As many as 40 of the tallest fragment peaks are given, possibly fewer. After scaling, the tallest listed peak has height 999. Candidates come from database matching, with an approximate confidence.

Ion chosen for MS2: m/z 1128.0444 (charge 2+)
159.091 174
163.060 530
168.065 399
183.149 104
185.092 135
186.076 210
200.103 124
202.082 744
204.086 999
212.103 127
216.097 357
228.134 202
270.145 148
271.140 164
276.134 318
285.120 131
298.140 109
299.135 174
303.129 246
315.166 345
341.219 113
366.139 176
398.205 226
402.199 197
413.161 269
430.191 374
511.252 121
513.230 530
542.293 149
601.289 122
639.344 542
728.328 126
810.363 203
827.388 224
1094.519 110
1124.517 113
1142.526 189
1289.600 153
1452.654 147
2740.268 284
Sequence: SNLDPSNVDSLFYAAQSSQVL - fairly confident, 90%
Monoisotopic mass: 2254.0754 Da; Error: -0.5 ppm; Matched intensity: 48%; Cleavages seen: 8 of 20; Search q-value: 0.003; Protein: Dolichyl-diphosphooligosaccharide--protein glycosyltransferase subunit 2 (Rpn2, Q9DBG6); Protein positions: 77-97; Measured neutral mass: 2254.074 Da; Cleavage: one end was not made by the enzyme; Order taken from the database: S1-N2, P5-N7, D9-L11, A14-L21
Interpreted peaks: b2+ at 202.082, internal PSNVD at 513.230, b4+ at 430.191, b3+ at 315.166, b4-NH3+ at 413.161, internal QSS at 303.129, internal PSNV at 398.205, b8+ at 827.388, b8-NH3+ at 810.363, a4+ at 402.199, b11+ at 1142.526, internal PSN at 299.135, internal AAQ at 271.140, b12+ at 1289.600, b13+ at 1452.654, internal QSS-H2O at 285.120, b7+ at 728.328, internal SLFY at 511.252, y3-H2O+ at 341.219, b11-H2O+ at 1124.517, b3-NH3+ at 298.140

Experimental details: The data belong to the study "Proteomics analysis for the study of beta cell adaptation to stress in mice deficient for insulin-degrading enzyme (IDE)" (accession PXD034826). This sample is of Mus musculus origin. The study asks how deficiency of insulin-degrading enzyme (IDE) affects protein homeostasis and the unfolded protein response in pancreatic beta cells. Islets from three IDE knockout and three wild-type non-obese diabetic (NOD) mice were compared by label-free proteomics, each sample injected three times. Sample conditions: strain: NOD; material: pancreatic islets. enzyme=trypsin. Acquired on timsTOF. Multiply charged fragments may be listed at their singly charged m/z, since the data were charge-deconvoluted.